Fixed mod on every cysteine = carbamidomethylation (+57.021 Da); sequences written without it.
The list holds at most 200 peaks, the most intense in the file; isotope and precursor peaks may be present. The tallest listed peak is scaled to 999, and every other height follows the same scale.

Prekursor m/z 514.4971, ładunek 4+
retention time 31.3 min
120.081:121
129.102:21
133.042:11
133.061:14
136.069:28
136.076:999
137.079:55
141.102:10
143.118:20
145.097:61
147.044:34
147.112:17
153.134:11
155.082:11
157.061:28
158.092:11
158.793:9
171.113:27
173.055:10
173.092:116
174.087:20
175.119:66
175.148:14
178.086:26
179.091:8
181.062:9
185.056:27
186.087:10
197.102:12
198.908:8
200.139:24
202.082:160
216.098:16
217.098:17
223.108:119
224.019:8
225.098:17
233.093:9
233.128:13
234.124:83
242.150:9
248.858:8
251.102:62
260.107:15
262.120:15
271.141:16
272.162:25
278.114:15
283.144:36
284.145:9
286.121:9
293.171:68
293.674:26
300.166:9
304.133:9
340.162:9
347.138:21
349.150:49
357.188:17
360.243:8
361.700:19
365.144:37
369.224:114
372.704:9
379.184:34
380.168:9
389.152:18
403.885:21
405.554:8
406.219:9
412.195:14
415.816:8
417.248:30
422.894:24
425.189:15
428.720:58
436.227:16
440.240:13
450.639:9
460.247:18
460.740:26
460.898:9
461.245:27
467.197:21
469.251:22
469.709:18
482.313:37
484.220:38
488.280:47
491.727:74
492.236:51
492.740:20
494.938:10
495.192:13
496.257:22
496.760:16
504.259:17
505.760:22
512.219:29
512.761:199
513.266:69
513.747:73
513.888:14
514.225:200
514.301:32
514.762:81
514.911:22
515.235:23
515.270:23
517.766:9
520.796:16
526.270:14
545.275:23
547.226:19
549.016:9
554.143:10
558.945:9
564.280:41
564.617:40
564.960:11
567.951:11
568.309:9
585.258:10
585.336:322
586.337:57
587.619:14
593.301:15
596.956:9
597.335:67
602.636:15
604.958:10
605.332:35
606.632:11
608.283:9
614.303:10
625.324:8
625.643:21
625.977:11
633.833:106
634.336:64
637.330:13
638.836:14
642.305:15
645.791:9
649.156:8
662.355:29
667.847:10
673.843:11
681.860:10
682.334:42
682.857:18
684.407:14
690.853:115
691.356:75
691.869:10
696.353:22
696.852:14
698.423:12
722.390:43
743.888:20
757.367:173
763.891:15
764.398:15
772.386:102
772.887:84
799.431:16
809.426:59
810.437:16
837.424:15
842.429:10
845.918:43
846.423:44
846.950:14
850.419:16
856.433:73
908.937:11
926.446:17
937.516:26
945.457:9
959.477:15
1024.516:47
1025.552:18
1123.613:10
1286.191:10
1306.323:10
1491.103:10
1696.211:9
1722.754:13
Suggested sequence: YSNFYNK(gg)SQSHPALER
Posterior probability: 0.99
Alternative assignments: nothing close
Mods: a diglycine remnant of ubiquitin on K7 | Monoisotopic mass: 2053.9606 Da | Precursor error: -0.6 ppm | Explained intensity: 57% | Cleavages seen: 13 of 15 | From protein: Cullin-7 (CUL7, Q14999) | Position in protein: 1425-1440
Annotation: imm(Y) 136.08, y5 585.34, y9++ 512.76, internal SN 202.08, imm(F) 120.08, a2 223.11, y11++ 690.85, y10++ 633.83, y12++ 772.39, y12++ iso1 772.89, internal NF-CO 234.12, y11++ iso1 691.36, y9++ iso1 513.27, y5++ 293.17, y1 175.12, y10++ iso1 634.34, b2 251.10, y7 809.43, y5 iso1 586.34, imm(Y) iso1 137.08, internal SNF 349.15, y4 488.28, y9 1024.52, y13++ iso1 846.42, y6 722.39, y13++ 845.92, y11-NH3++ 682.33, y13+++ 564.28, y13+++ iso1 564.62, a4 484.22, b3 365.14, y3 417.25, b4 512.22, y8-NH3++ iso1 461.25, y8-NH3++ 460.74, y5++ iso1 293.67, y10+++ 422.89, internal K(gg)SQS 545.28, y8++ 469.25, b3-H2O 347.14, internal SN-CO 174.09, y6++ 361.70, y8-H2O++ 460.25, internal SH 225.10, internal NK(gg) 357.19, internal SQ 216.10, y7 iso1 810.44, internal NF 262.12, internal YN 278.11, b4-NH3 495.19, internal SH-CO 197.10, y1-NH3 158.09, y13+++ iso2 564.96, y11++ iso2 691.87, y5-NH3 568.31, b2-H2O 233.09, y11+++ 460.90, y10-NH3++ 625.32
Probably mixed in: TAVCDIPPR [z=2] - b2 173.09, b3 272.16, y3 369.22, y4 482.31, b5 547.23, y5 597.34, y6 757.37, y7 856.43

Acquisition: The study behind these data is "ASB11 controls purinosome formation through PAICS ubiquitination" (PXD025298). Sample species: Homo sapiens. SILAC-labelled (Arg10/Lys6 vs light) human kidney cells treated with 1 mM MG132 for 16 h; urea lysis, Lys-C/trypsin digestion, anti-K-ε-GG ubiquitin remnant enrichment, nanoLC-MS/MS on Orbitrap Elite. Experimental condition: material: kidney cells; treatment: proteasome inhibitor MG132; dose: 1 mM; time: 16 hours; medium: SILAC DMEM with 10% dialyzed fetal bovine serum; extract: K-ε-GG ubiquitin remnant peptide enrichment; method: SILAC (heavy Arg10/Lys6 vs light), Orbitrap Elite; silac mix: ASB11 overexpression (heavy) vs empty vector (light). The digesting enzyme was trypsin. The spectra were recorded with HCD fragmentation.